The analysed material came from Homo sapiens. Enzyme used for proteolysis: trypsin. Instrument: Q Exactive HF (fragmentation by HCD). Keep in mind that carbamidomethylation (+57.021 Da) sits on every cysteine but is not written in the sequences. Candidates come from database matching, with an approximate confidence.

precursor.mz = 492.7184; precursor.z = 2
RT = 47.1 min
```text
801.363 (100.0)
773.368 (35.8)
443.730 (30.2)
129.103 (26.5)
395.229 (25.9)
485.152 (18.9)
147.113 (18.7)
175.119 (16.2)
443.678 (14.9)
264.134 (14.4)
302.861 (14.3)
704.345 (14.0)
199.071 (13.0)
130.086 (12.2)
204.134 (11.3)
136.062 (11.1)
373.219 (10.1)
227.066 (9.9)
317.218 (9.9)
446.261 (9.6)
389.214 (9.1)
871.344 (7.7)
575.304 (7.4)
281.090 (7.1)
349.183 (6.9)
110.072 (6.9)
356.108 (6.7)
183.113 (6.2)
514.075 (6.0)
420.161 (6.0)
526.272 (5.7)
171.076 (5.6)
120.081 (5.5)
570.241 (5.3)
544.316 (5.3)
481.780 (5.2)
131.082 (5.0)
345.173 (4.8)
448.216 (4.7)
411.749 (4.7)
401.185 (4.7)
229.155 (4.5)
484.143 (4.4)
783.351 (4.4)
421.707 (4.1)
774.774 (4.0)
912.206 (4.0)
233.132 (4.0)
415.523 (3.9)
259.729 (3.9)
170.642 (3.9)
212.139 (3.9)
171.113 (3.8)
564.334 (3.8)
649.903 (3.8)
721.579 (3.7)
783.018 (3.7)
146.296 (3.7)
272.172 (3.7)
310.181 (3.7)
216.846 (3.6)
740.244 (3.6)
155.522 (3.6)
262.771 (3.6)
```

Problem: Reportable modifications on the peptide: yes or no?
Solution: Yes, the peptide has phosphorylation on S2.

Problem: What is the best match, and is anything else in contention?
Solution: IS(+79.97)EEELGK [0.99]

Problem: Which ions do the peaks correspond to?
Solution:
y1-H2O	129.103
y1-NH3	130.086
y1	147.113
b2-H3PO4	183.113
y2	204.134
b2	281.090
y3	317.218
p-H3PO4^2	443.730
y4	446.261
b5-H3PO4	570.241
y5	575.304
y6	704.345
y7-H3PO4	773.368
y7	871.344

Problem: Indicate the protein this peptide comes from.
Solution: Ankyrin repeat and sterile alpha motif domain-containing protein 1B (ANKS1B, Q7Z6G8), residues 363 to 370.

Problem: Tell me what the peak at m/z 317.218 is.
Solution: Assignment for m/z 317.218: y3, i.e. the last 3 residues (LGK), charge 1+.